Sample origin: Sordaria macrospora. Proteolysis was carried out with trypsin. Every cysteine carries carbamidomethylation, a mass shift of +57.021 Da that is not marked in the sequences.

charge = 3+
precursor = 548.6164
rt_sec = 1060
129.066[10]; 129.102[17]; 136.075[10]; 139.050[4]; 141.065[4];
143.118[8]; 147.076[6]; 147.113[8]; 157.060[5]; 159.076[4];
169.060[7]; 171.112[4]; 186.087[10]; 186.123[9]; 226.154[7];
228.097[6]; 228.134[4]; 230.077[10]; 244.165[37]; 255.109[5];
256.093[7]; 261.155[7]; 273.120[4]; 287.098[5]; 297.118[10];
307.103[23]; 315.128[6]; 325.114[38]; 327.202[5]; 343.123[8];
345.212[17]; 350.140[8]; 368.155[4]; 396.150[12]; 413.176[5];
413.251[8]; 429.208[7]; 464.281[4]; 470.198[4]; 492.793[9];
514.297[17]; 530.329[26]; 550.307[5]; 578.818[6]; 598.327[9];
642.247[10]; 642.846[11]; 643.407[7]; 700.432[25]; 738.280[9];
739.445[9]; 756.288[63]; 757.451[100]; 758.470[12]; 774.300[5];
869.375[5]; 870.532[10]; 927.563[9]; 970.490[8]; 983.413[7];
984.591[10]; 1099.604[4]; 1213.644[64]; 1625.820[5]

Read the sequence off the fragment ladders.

Precursor m/z = 548.6164, charge = 3+, neutral mass = 1642.827 Da.

The y ladder begins at 19.018 (water plus a proton) and is read from the C-terminus:
y1 147.113: +128.095 = K
y2 244.165: +97.052 = P
y3 345.212: +101.047 = T
y5 530.329: +185.117 = a mass that would fit G + K
y6 643.407: +113.078 = L/I
y7 700.432: +57.025 = G
y8 757.451: +57.019 = G
y9 870.532: +113.081 = L/I
y10 927.563: +57.031 = G
y11 984.591: +57.028 = G
y12 1099.604: +115.013 = D
y? 1213.644: +114.040 = a mass that would fit N, or G + G
Mass difference, last y ion to MH+: 430.19 = a gap, left open

We read the b series from the N-terminus, starting from a proton (1.007):
b2 186.087: +185.080 = a mass that would fit A + N, or G + Q
b3 273.120: +87.033 = S
b? 774.300: +501.180 = a gap, left open

The complement of y 1213.644 lies 158.08 from b 273.120: a mass that would fit A + S, or G + T

Sequence with mass gaps: {185.080}S{158.08}{114.040}DGGLGGL{185.117}TPK. L = Leu or Ile.

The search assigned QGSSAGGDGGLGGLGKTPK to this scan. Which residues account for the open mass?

185.080: QG, 185.080 by calculation
158.08: SA, 158.069 by calculation
114.040: GG, 114.043 by calculation
185.117: GK, 185.116 by calculation
The whole peptide comes to 1642.827 Da, against 1642.827 measured.

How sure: almost certain, 99%
Assignments: y8 at 757.451, y14 at 1213.644, b10-H2O at 756.288, y2 at 244.165, y5 at 530.329, y7 at 700.432, y1-H2O at 129.102, y3 at 345.212, y15²⁺ at 642.846, internal GGD at 230.077, y11 at 984.591, y9 at 870.532, internal AG at 129.066, b2 at 186.087, b8-H2O at 642.247, y11²⁺ at 492.793, y8-H2O at 739.445, y10 at 927.563, internal GK at 186.123, y14-H2O²⁺ at 598.327, y1 at 147.113, internal GL-CO at 143.118, b4-NH3 at 343.123, b2-NH3 at 169.060, b3-NH3 at 256.093, y2-H2O at 226.154, y6 at 643.407, b13-H2O at 983.413, y13²⁺ at 578.818, b11-H2O at 869.375, internal GGDG at 287.098, y12²⁺ at 550.307, y3-H2O at 327.202, b10 at 774.300, b5-H2O at 413.176, b3-H2O at 255.109, internal SA-H2O at 141.065, internal GL at 171.112, y10²⁺ at 464.281, y12 at 1099.604, internal SA at 159.076, internal GGL at 228.134, b6-H2O at 470.198, b3 at 273.120